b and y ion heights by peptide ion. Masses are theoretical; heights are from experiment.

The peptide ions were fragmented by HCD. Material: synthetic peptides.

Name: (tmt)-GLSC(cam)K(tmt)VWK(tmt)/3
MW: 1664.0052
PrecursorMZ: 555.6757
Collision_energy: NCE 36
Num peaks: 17
287.1917 36 b1
376.2757 78 y1
400.2757 34 b2
487.3078 22 b3
502.8018 57 b5(2+)
509.8443 16 y4(2+)
552.3360 63 b6(2+)
562.3550 100 y2
589.8596 19 y5(2+)
633.3757 51 y6(2+)
645.3757 32 b7(2+)
647.3384 9 b4
661.4235 40 y3
689.9177 22 y7(2+)
1004.5963 7 b5
1018.6813 2 y4
1103.6647 7 b6

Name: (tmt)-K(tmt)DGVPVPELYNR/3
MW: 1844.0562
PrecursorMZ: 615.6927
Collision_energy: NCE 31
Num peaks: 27
175.1190 14 y1
289.1619 2 y2
294.2177 4 b1(2+)
351.7312 90 b2(2+)
380.2419 27 b3(2+)
396.2060 22 y6(2+)
429.7761 100 b4(2+)
452.2252 2 y3
478.3025 22 b5(2+)
494.2665 5 y8(2+)
527.8367 63 b6(2+)
565.3093 18 y4
640.8843 27 b8(2+)
694.3519 5 y5
697.4264 15 b9(2+)
702.4550 3 b2
759.4765 5 b3
778.9581 5 b10(2+)
791.4046 79 y6
835.9796 7 b11(2+)
858.5449 23 b4
890.4730 6 y7
987.5258 74 y8
1054.6661 9 b6
1086.5942 2 y9
1143.6157 37 y10
1258.6426 3 y11

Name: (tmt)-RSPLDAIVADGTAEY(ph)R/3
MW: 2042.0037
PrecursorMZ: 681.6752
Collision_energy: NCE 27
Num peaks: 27
175.1190 6 y1
237.1553 2 b2(2+)
399.7372 100 b5(2+)
418.1486 19 y2
435.2558 20 b6(2+)
481.6844 6 y8(2+)
491.7978 65 b7(2+)
531.2186 6 y9(2+)
541.3320 85 b8(2+)
547.1912 5 y3
576.8505 49 b9(2+)
618.2283 12 y4
634.3640 97 b10(2+)
662.8748 13 b11(2+)
713.3986 12 b12(2+)
719.2760 5 y5
748.9172 9 b13(2+)
776.2975 40 y6
813.4385 22 b14(2+)
869.5042 5 b6
891.3244 24 y7
934.9532 4 b15(2+)
962.3615 30 y8
982.5883 8 b7
1061.4299 18 y9
1081.6567 4 b8
1245.5511 16 y11

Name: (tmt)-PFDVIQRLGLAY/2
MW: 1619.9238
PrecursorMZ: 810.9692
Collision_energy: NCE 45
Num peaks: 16
182.0812 15 y1
253.1183 9 y2
327.2230 2 b1
474.2914 10 b2
543.3189 3 b7(2+)
589.3184 100 b3
628.3716 2 b9(2+)
688.3867 49 b4
692.4090 6 y6
801.4708 24 b5
820.4676 2 y7
929.5294 6 b6
933.5516 4 y8
1032.6200 22 y9
1147.6470 3 y10
1294.7155 2 y11

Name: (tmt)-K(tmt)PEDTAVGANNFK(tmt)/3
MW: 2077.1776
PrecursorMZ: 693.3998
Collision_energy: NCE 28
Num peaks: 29
294.2177 18 b1(2+)
319.1972 1 y3(2+)
376.2186 2 y4(2+)
376.2757 35 y1
407.2654 13 b3(2+)
411.7372 2 y5(2+)
440.2479 3 y6(2+)
464.7788 100 b4(2+)
489.7821 6 y7(2+)
515.3027 19 b5(2+)
523.3442 22 y2
550.8212 80 b6(2+)
587.4281 15 b1
600.3555 91 b7(2+)
628.8661 46 b8(2+)
637.3871 20 y3
664.3847 46 b9(2+)
721.4062 20 b10(2+)
746.3857 3 y12(2+)
751.4300 21 y4
778.4277 11 b11(2+)
822.4671 8 y5
879.4886 31 y6
928.5504 3 b4
978.5570 6 y7
1049.5941 2 y8
1100.6353 5 b6
1150.6418 9 y9
1491.7640 1 y12

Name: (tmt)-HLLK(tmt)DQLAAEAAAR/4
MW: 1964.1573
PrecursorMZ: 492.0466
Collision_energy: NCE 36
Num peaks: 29
175.1190 23 y1
184.1182 3 b1(2+)
240.6602 6 b2(2+)
246.1561 7 y2
294.6586 1 y6(2+)
297.2023 4 b3(2+)
317.1932 13 y3
317.5566 15 b4(3+)
355.8989 57 b5(3+)
367.2291 32 b1
388.2303 44 y4
398.5851 51 b6(3+)
436.2798 9 b7(3+)
459.9588 3 b8(3+)
475.8312 15 b4(2+)
480.3132 26 b2
517.2729 38 y5
533.3447 93 b5(2+)
588.3100 68 y6
593.3973 2 b3
597.3740 100 b6(2+)
653.9160 21 b7(2+)
659.3471 50 y7
686.8909 3 y11(2+)
689.4346 14 b8(2+)
724.9531 5 b9(2+)
772.4312 8 y8
789.4744 2 b10(2+)
900.4897 1 y9

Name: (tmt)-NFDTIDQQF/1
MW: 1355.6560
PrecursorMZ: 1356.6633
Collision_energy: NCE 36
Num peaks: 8
166.0863 2 y1
344.2131 36 b1
491.2816 14 b2
606.3085 100 b3
707.3562 39 b4
820.4402 12 b5
935.4672 47 b6
1063.5258 8 b7

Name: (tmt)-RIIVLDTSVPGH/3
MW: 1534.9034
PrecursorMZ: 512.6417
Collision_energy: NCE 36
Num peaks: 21
156.0768 100 y1
193.6393 2 b1(2+)
213.0982 22 y2
250.1813 1 b2(2+)
306.7234 3 b3(2+)
310.1510 58 y3
356.2576 5 b4(2+)
409.2194 2 y4
412.7996 6 b5(2+)
470.3131 53 b6(2+)
520.8369 24 b7(2+)
564.3529 60 b8(2+)
612.4395 2 b3
613.8871 13 b9(2+)
690.9243 6 b11(2+)
711.5079 2 b4
824.5919 2 b5
939.6189 7 b6
1040.6665 2 b7
1127.6986 11 b8
1226.7670 4 b9

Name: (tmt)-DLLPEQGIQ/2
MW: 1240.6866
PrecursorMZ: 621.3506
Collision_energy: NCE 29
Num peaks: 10
147.0764 96 y1
260.1605 12 y2
317.1819 6 y3
458.2812 14 b2
571.3653 100 b3
671.3359 17 y6
797.4606 30 b5
925.5192 20 b6
982.5406 75 b7
1095.6248 39 b8